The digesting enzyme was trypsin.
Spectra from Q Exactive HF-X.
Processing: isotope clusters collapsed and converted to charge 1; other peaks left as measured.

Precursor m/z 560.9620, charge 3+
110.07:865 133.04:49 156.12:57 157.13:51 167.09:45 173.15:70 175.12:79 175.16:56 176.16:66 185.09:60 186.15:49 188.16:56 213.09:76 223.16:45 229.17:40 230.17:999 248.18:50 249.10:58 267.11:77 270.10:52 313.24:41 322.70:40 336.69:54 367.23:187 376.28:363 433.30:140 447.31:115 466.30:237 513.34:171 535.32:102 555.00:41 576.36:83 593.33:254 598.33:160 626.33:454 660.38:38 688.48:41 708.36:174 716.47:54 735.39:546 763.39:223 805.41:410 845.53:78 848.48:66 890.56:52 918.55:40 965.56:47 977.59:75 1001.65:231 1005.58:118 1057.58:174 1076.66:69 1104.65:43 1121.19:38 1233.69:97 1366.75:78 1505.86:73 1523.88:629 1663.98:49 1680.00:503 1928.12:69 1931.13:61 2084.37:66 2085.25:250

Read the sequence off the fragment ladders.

Since the precursor at m/z 560.9620 has charge 3+, its neutral mass is 1679.864 Da.

y series, reading in from the C-terminus, initial value water plus a proton (19.018):
y1 376.28: +357.26 = K(+229.16)
y2 433.30: +57.02 = G
y3 593.33: +160.03 = C(+57.02)
y4 708.36: +115.03 = D
y5 805.41: +97.05 = P
From the last y ion to the intact peptide (MH+): 875.46 = a gap that this step does not resolve

From a start of one proton (1.007), the b ions read from the N-terminal end:
b1 367.23: +366.22 = H with the terminal +229.16
b2 466.30: +99.07 = V
b3 626.33: +160.03 = C(+57.02)
b4 763.39: +137.06 = H

The complement of y 805.41 lies 113.08 from b 763.39: L/I

The matched peptide reads [TMT6plex]-HVC[Carbamidomethyl]HIPDC[Carbamidomethyl]GK[TMT6plex] and has a calculated mass of 1679.864 Da. The steps do not tell L from I, so the letters chosen there are not shown by the ladders.

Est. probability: 0.99
Fragment ions: 110.07 = H immonium, 133.04 = C(cam) immonium, 230.17 = intact tag, 367.23 = b1, 376.28 = y1, 433.30 = y2, 466.30 = b2, 593.33 = y3, 598.33 = a3, 626.33 = b3, 708.36 = y4, 735.39 = a4, 763.39 = b4, 805.41 = y5